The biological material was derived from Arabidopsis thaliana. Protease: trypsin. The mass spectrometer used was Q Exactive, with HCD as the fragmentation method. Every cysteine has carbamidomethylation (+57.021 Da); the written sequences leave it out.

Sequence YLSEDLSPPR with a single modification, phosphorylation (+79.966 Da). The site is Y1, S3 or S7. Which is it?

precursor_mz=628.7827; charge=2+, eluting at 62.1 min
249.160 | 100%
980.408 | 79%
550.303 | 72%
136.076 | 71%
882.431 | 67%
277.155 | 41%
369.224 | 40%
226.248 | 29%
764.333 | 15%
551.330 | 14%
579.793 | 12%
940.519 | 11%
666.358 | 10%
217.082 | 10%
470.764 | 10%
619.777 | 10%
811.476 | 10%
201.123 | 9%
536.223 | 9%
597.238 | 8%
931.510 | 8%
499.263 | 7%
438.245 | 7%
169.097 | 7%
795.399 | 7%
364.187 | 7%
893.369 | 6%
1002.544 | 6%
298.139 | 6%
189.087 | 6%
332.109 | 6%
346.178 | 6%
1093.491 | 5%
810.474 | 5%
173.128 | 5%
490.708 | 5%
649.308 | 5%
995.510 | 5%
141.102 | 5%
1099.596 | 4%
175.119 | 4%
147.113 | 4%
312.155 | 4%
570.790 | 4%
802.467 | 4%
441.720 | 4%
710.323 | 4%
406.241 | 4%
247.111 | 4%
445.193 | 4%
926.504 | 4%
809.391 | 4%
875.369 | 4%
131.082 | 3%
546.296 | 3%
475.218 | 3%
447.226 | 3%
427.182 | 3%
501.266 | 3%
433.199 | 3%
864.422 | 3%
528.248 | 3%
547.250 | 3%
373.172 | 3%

Judged by b3 at 364.187, y4 at 536.223 and y6 at 764.333, the fit is to S7 and not to S3. A modification at S7 accounts for b2 at 277.155, y6 at 764.333 and y8 at 980.408, whereas one at Y1 does not. The modification sits at S7, so the peptide is YLSEDLS(ph)PPR.

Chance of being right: 0.99
Fragment matches:
ion	m/z
y1	175.119
y3	369.224
y4	536.223
y5	649.308
y6	764.333
y7	893.369
y8	980.408
y8^2	490.708
y9	1093.491
y9^2	547.250
b2	277.155
b3	364.187
y4-98	438.245
y5-98	551.330
y6-98	666.358
y7-98	795.399
y7-18	875.369
y8-98	882.431
y8-98^2	441.720
y9-98	995.510
b3-18	346.178
b4-18	475.218
a2	249.160
parent-98^2	579.793
parent-18^2	619.777
int. LS-28	173.128
int. SE-28	189.087
int. LS	201.123
int. SE	217.082
int. SED	332.109
int. LSED	445.193
imm Y	136.076